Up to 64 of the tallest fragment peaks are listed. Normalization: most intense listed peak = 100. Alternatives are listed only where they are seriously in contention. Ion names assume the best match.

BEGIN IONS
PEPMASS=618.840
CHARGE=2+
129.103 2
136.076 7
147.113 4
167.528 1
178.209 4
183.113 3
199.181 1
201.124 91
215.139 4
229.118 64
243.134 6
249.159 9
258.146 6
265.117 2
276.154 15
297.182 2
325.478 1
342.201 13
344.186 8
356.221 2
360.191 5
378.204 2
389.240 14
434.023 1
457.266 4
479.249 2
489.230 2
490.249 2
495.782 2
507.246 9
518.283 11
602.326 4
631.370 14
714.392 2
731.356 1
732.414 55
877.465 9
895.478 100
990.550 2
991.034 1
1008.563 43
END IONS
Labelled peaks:
895.478,y7
201.124,a2
229.118,b2
732.414,y6
1008.563,y8
276.154,y2
389.240,y3
631.370,y5
342.201,b3
518.283,y4
507.246,int YTLE
877.465,y7-H2O
136.076,immonium Y
258.146,y2-H2O
243.134,int LE
360.191,int LYT-H2O
457.266,int TLEI
147.113,y1
215.139,int TL
495.782,y8-H2O²⁺
129.103,y1-H2O
265.117,int YT
356.221,int LEI
990.550,y8-H2O
378.204,int LYT
Call: DLLYTLEIEK, probability 0.99
Mods: none
Elemental formula: C57H93N11O19
Monoisotopic mass: 1235.6649 Da
Stretches of unproven order: D1-L2

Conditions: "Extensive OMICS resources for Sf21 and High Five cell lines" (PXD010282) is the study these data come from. Organisms in this study: Spodoptera frugiperda and Trichoplusia ni. Sample details: strain: High Five; material: cells; extract: tryptic peptides, high pH reversed-phase prefractionated; method: MaxQuant Andromeda peak list, HCD FTMS. Digestion: trypsin. Fragment m/z values are singly charged equivalents where a charge could be assigned, and as recorded otherwise.